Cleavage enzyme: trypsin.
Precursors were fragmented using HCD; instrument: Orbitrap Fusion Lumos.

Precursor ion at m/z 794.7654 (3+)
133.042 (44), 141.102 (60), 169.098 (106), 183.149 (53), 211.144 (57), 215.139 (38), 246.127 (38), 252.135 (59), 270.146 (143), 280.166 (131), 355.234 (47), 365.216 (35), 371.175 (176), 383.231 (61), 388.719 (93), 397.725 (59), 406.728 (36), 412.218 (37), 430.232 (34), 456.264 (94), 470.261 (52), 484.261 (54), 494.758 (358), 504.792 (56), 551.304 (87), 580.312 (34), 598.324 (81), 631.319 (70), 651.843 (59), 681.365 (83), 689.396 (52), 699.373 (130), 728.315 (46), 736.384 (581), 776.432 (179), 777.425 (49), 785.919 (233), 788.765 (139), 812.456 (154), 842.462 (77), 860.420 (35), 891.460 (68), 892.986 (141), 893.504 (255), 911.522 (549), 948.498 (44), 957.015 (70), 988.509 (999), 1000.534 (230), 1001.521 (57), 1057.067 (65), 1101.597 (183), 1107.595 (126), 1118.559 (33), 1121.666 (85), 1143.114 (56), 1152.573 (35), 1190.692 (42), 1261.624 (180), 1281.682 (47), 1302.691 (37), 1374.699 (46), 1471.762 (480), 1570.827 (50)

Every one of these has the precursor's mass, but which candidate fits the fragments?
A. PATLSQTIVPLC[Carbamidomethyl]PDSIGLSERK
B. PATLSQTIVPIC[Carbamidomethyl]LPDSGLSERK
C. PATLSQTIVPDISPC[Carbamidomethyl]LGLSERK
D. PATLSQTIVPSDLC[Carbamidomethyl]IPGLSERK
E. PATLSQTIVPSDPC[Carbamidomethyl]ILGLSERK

B; PATLSQTIVPIC[Carbamidomethyl]LPDSGLSERK. b and y ions matched in the spectrum: 27 for A, 32 for B, 21 for C, 21 for D and 21 for E.

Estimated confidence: confident, 99%
Ion assignments: imm. C(cam) 133.042, a2 141.102, b2 169.098, internal-PI-CO 183.149, internal-PI 211.144, internal-TL 215.139, b3-H2O 252.135, b3 270.146, a4 355.234, b4-H2O 365.216, internal-PIC[Carbamidomethyl] 371.175, b4 383.231, y7++ 388.719, internal-TLSQ 430.232, b5 470.261, internal-PIC[Carbamidomethyl]L 484.261, y9++ 494.758, y10++ 551.304, b6-H2O 580.312, b6 598.324, y11++ 631.319, b7-H2O 681.365, y6 689.396, b7 699.373, y13++ 736.384, y7 776.432, y14++ 785.919, prec-H2O+++ 788.765, b8 812.456, y15++ 842.462, y8 891.460, y16++ 892.986, b9-H2O 893.504, b9 911.522, y17-NH3++ 948.498, y17++ 957.015, y9 988.509, y18++ 1000.534, y19++ 1057.067, y10 1101.597, y20++ 1107.595, b11 1121.666, y21++ 1143.114, y11 1261.624, b12 1281.682, y12 1374.699, y13 1471.762, y14 1570.827